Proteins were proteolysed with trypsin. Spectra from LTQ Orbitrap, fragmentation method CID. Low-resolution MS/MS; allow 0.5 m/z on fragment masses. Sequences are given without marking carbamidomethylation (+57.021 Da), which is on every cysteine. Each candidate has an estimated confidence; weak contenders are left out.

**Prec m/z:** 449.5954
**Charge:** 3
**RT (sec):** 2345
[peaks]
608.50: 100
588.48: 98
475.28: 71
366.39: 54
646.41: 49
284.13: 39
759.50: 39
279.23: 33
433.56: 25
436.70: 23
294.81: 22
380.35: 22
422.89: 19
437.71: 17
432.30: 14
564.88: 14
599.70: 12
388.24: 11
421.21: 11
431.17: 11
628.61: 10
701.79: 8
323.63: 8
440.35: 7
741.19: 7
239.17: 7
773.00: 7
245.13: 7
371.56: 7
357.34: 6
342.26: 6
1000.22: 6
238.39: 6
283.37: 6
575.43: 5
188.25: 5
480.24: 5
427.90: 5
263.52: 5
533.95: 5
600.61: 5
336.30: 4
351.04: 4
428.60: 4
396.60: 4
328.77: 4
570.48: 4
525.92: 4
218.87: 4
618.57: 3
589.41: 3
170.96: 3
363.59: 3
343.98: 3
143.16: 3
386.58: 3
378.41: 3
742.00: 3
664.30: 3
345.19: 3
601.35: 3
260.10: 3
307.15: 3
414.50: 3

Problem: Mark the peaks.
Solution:
388.24 y3
475.28 y4
588.48 y5
294.81 y5^2
564.88 y10^2
608.50 y11^2
575.43 b5
646.41 b6
759.50 b7
380.35 b7^2
436.70 b8^2
570.48 y5-H2O
599.70 y11-H2O^2
589.41 y5 13C

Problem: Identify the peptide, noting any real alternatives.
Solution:
1. MSKVEAILSQLK (99%)

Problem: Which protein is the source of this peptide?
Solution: R-phenyllactate dehydratase beta subunit (fldC, A0A136WEH2, Anaerotignum neopropionicum), residues 1 to 12.

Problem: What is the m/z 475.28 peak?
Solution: The signal at m/z 475.28 is annotated y4: the last 4 residues (SQLK), charge 1+.

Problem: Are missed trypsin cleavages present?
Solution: Uncut after K3; total 1.

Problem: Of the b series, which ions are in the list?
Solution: b5, b6, b7 and b8.